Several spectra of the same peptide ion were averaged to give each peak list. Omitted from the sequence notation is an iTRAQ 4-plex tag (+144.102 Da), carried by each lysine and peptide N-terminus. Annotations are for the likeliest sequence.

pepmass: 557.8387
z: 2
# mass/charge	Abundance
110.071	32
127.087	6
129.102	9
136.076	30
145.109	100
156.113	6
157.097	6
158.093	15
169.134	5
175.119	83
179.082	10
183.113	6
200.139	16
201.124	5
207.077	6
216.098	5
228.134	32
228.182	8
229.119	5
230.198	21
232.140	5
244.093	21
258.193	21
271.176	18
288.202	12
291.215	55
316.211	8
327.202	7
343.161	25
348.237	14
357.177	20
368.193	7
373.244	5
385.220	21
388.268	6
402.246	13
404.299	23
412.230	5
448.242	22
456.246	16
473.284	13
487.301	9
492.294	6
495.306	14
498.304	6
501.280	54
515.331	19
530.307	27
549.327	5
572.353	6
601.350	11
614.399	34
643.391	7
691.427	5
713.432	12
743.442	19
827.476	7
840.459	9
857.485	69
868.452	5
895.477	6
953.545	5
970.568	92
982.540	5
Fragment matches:
- 175.12: y1 +R
- 288.20: y2 +I
- 402.25: y3 +N
- 515.33: y4 +I
- 614.40: y5 +V
- 743.44: y6 +E
- 857.49: y7 +N
- 258.19: b1 +L
- 501.28: b3 +NE
- 713.43: b5 +VI
- 827.48: b6 +N
- 158.09: y1-17
- 271.18: y2-17
- 385.22: y3-17
- 498.30: y4-17
- 840.46: y7-17
- 230.20: a1
- 473.28: a3
- 549.33: precursor-17^2
- 327.20: VIN internal
- 343.16: NEV internal
- 456.25: NEVI internal
- 145.11: whole tag
Best match: LNEVINIR
Confidence: 99%
Runners-up: none close
Theoretical neutral mass: 1113.6628 Da | Explained intensity: 51% | Bonds covered: 7 of 7

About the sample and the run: The sample material stems from Plasmodium falciparum. Fragmentation = HCD.